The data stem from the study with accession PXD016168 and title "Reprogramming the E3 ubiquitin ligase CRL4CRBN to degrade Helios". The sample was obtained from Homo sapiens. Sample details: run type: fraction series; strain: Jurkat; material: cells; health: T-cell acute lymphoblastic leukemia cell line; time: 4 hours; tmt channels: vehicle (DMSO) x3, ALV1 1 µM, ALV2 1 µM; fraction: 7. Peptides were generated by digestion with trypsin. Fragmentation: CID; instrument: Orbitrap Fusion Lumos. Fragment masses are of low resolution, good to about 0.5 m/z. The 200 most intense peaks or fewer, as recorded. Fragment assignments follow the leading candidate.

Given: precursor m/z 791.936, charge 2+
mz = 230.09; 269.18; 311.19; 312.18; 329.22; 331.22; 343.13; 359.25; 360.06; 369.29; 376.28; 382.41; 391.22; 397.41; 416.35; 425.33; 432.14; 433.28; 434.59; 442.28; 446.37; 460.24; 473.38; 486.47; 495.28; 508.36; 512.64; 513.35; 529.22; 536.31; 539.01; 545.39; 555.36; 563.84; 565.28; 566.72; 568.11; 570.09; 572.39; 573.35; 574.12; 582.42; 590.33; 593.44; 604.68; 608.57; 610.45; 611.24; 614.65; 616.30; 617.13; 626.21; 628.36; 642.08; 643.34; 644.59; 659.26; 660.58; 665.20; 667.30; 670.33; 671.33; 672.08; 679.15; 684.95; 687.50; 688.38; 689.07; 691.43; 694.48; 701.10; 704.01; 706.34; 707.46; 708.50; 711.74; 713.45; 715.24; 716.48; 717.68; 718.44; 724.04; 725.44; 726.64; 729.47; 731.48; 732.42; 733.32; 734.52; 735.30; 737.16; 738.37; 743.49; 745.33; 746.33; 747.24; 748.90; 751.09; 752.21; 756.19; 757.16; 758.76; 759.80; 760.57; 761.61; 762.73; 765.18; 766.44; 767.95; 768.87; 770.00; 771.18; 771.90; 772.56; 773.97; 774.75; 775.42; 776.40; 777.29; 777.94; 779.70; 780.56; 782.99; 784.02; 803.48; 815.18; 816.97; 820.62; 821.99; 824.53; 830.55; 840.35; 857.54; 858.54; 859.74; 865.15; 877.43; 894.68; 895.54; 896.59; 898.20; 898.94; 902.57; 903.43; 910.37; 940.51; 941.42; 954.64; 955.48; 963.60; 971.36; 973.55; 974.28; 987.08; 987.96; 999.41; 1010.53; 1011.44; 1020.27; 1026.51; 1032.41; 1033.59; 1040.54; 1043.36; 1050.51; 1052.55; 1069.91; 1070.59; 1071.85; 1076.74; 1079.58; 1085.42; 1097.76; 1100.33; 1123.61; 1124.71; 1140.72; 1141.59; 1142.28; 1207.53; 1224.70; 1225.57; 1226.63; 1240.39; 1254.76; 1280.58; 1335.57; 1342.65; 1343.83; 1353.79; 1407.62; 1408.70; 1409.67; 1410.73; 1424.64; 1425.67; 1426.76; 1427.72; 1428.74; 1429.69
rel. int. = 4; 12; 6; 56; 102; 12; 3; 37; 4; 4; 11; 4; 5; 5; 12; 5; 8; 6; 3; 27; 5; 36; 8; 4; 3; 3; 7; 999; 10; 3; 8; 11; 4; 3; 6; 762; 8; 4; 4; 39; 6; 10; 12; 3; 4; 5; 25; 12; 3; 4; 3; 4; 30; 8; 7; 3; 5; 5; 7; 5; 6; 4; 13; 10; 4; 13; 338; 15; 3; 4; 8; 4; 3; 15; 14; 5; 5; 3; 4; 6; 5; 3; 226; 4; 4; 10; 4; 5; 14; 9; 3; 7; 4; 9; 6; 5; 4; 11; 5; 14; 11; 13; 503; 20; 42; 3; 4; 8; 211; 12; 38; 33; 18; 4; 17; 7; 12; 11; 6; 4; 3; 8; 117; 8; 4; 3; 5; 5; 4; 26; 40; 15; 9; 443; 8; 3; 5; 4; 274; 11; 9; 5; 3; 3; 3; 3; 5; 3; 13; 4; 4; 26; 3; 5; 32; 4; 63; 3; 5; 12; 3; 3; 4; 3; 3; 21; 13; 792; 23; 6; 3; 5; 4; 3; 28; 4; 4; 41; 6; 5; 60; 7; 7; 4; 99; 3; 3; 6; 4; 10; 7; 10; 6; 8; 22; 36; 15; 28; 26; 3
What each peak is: y3 +PGR at 329.22; y5 +AI at 513.35; y6 +N[Deamidated] at 628.36; y7 +P at 725.44; y8 +V at 824.53; y9 +A at 895.54; y10 +D at 1010.53; y12 +TI at 1224.70; b1 +[TMT6plex]-E at 359.25; b2 +T at 460.24; b3 +I at 573.35; b4 +D at 688.38; b6 +AV at 858.54; b8 +PN[Deamidated] at 1070.59; b9 +A at 1141.59; b10 +I at 1254.76; y3-NH3 at 312.18; y6-H2O at 610.45; b8-H2O at 1052.55; a6 at 830.55; precursor-H2O++ at 782.99; b1 13C at 360.06; y7 13C at 726.64; y9 13C at 896.59; y10 13C at 1011.44; y12 13C at 1225.57
Ranked matches:
1. [TMT6plex]-ETIDAVPN[Deamidated]AIPGR [0.99]
Chemical formula: C66[13C]4H116N17[15N]O23
Theoretical neutral mass: 1581.8565 Da
Bonds covered: 10 of 12
Taxon: Homo sapiens
Order taken from the database: P11-R13